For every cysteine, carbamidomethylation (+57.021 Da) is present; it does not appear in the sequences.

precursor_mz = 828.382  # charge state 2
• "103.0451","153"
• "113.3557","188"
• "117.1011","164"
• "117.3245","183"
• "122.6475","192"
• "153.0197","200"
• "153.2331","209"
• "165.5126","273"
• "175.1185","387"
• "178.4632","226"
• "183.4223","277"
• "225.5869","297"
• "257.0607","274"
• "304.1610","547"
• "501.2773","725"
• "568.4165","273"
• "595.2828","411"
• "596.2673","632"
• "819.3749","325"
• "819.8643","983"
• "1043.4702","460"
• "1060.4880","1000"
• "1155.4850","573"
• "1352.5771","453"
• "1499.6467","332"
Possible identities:
1) RKTDESEVDYQ(deam)ER - 0.75
2) other - 0.25
Precursor neutral mass: 1654.749 Da
Peak labels: 175.1185 -> y1, 304.1610 -> y2, 596.2673 -> y4, 1155.4850 -> y9, 1499.6467 -> y12, 501.2773 -> b4, 1060.4880 -> b9, 1043.4702 -> b9-17, 819.3749 -> prec-18^2+, 819.8643 -> prec-17^2+

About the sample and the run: The sample originates from Prevotella intermedia ATCC 25611 = DSM 20706. Conditions of this sample: strain: ATCC 25611. Digestion: trypsin. The mass spectrometer used for acquisition was Orbitrap Fusion Lumos.